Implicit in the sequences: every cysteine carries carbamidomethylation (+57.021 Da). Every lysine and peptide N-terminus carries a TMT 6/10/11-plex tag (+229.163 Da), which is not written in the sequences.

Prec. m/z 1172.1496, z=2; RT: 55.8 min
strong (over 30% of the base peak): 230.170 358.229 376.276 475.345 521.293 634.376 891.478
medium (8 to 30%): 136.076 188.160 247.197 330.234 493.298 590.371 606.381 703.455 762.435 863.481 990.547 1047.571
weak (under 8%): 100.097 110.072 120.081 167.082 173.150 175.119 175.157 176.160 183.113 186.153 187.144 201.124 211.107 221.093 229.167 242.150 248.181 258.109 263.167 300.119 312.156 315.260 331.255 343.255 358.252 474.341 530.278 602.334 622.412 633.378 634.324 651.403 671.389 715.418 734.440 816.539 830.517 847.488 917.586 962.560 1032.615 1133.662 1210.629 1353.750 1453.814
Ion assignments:
* 376.28 = y1
* 475.35 = y2
* 590.37 = y3
* 703.46 = y4
* 816.54 = y5
* 917.59 = y6
* 1032.62 = y7
* 1133.66 = y8
* 1353.75 = y10
* 358.23 = b1
* 521.29 = b2
* 634.38 = b3
* 762.44 = b4
* 891.48 = b5
* 990.55 = b6
* 1047.57 = b7
* 1210.63 = b8
* 330.23 = a1
* 493.30 = a2
* 606.38 = a3
* 734.44 = a4
* 863.48 = a5
* 221.09 = int GY
* 242.15 = int LQ
* 258.11 = int QE
* 136.08 = immonium Y
* 230.17 = cleaved tag
Top candidate: QYLQEVGYTDTILDVK
Match confidence: 0.99
Molecular formula: C101[13C]8H173N21[15N]2O33
Intensity explained: 85%
Bond coverage: 15 of 15
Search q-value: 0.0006

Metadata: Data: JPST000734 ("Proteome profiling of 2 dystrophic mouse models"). Sample organism: Mus musculus. Experimental condition: strain: C57BL/6 background; material: tibialis anterior muscle; health: mixed: healthy and Duchenne muscular dystrophy models; multiplexed genotypes: wild type, mdx, mdx52 (3 mice each); fraction: IEF fraction 22. The protease here was trypsin. MS/MS on Q Exactive, fragmentation by HCD.